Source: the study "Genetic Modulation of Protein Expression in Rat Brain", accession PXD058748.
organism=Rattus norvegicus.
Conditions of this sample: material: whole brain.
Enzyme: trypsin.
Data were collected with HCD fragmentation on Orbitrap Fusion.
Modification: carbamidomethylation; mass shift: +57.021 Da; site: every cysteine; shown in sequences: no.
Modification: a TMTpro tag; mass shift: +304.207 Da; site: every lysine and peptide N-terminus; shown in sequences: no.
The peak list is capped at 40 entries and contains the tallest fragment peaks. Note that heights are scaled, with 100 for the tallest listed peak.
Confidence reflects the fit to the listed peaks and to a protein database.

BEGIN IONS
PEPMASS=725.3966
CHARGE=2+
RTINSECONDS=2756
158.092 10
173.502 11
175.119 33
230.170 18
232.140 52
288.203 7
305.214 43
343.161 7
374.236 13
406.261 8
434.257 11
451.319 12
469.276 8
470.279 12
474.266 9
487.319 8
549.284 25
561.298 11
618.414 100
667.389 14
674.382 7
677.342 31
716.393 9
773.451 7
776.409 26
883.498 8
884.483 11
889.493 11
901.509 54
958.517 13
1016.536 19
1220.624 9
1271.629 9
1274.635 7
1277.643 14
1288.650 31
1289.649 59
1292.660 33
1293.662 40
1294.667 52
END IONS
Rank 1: EDQVLSLEGR
Probability correct: 0.99
PTMs: only the fixed ones | Error: -0.6 ppm | Intensity explained: 47% | Backbone bonds with an ion: 8 of 9 | Protein match: Probable proline--tRNA ligase, mitochondrial (Pars2, Q5M7W7) | Organism: Rattus norvegicus | Measured neutral mass: 1448.779 Da | Order not shown by the fragments: L7-E8
Annotation: 158.092 [y1-NH3], 175.119 [y1], 232.140 [y2], 305.214 [intact tag], 343.161 [int(DQV)], 406.261 [a1], 434.257 [b1], 474.266 [y4], 549.284 [b2], 561.298 [y5], 674.382 [y6], 677.342 [b3], 716.393 [parent-H2O 2+], 773.451 [y7], 776.409 [b4], 883.498 [y8-H2O], 884.483 [y8-NH3], 889.493 [b5], 901.509 [y8], 958.517 [b6-H2O], 1016.536 [y9]